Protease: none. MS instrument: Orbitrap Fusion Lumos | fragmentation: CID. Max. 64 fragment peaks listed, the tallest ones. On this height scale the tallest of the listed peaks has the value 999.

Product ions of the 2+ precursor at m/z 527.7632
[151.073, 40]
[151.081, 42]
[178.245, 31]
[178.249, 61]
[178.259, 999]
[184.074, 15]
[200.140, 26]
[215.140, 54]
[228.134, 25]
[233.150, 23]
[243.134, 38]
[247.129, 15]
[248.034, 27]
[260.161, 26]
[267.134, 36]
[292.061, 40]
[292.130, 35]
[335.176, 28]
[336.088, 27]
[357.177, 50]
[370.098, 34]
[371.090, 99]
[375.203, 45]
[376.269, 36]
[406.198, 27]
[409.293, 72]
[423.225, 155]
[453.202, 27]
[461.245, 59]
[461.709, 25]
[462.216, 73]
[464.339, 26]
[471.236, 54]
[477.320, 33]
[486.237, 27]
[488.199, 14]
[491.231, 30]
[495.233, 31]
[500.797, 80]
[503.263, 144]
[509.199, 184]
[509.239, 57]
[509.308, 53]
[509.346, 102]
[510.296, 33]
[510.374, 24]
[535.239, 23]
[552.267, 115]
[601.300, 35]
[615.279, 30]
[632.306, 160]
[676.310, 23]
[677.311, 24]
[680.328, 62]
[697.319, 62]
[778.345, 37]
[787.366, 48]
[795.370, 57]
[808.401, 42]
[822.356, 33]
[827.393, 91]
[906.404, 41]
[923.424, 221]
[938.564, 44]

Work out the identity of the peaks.
260.161: y2+ +QL, 423.225: y3+ +Y, 552.267: y4+ +E, 680.328: y6+ +GA, 827.393: y7+ +F, 228.134: b2+ +NL, 375.203: b3+ +F, 503.263: b5+ +GA, 632.306: b6+ +E, 795.370: b7+ +Y, 923.424: b8+ +Q, 243.134: y2-NH3+, 406.198: y3-NH3+, 535.239: y4-NH3+, 486.237: b5-NH3+, 615.279: b6-NH3+, 778.345: b7-NH3+, 906.404: b8-NH3+, 200.140: a2+

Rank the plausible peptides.
NLFGAEYQL - very high
Looks chimeric with: IENPFGETF (2+), giving 267.134: y2+, 357.177: b3+, 453.202: y4+, 601.300: b5+, 697.319: y6+, 787.366: b7+